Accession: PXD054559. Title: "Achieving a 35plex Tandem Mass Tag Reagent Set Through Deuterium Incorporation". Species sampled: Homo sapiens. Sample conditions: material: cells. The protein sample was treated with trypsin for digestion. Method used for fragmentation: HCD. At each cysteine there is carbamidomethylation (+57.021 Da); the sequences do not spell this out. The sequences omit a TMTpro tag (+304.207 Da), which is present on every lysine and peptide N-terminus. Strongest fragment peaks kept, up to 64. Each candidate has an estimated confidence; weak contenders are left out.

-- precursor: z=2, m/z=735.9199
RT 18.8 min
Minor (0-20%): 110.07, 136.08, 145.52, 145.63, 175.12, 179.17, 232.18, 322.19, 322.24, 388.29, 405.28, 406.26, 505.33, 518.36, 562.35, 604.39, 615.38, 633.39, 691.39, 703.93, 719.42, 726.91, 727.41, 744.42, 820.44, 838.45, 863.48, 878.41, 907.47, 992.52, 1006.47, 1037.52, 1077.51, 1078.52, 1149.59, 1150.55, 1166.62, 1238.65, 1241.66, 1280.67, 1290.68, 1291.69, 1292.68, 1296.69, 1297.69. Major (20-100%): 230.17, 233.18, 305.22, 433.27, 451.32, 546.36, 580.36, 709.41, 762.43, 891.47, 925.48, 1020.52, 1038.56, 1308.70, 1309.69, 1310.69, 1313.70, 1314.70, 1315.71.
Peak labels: 305.22 (tag ion), 405.28 (a1), 433.27 (b1), 451.32 (y1), 518.36 (a2), 546.36 (b2), 562.35 (y2-18), 580.36 (y2), 615.38 (b3-18), 633.39 (b3), 691.39 (y3-18), 709.41 (y3), 726.91 (prec-18^2), 727.41 (prec-17^2), 744.42 (b4-18), 762.43 (b4), 820.44 (y4-18), 838.45 (y4), 863.48 (a5), 891.47 (b5), 907.47 (y5-18), 925.48 (y5), 1020.52 (b6), 1038.56 (y6)
Best candidate: QLSEEEK
Confidence: near certain, 99%
Mods: only the fixed ones
Molecular formula: C51[13C]14H109N11[15N]4O22
Theoretical neutral mass: 1469.8223 Da
Precursor error: +2.0 ppm
Intensity explained: 47%
Cleavages seen: 6 of 6